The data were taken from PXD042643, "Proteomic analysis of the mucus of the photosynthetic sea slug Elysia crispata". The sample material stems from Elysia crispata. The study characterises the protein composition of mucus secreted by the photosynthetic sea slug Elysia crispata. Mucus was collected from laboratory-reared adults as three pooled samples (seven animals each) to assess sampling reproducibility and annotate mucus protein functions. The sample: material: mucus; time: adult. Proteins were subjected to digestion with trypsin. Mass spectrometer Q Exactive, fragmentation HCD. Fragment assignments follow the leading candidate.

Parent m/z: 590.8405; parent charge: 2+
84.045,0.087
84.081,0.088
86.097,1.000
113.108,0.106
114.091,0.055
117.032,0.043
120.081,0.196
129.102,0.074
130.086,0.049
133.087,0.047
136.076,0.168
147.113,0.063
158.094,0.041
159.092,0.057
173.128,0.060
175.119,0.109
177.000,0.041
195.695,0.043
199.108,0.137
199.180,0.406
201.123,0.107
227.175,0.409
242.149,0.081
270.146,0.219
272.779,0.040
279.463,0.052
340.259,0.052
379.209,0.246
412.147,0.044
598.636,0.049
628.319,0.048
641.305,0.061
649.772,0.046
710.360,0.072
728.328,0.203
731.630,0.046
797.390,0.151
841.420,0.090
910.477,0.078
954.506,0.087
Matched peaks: 175.119 is y_1 +R, 379.209 is y_3 +GF, 641.305 is y_5 +FD, 841.420 is y_7 +IS, 954.506 is y_8 +I, 227.175 is b_2 +LL, 340.259 is b_3 +I, 158.094 is y_1-NH3, 199.180 is a_2, 173.128 is int IS-CO, 201.123 is int IS, 86.097 is immonium L/I, 120.081 is immonium F
Candidate: LLIISFDGFR (uncertain, 50%) or LLLISFDGFR (uncertain, 50%)
Mass alone cannot separate the I and L versions.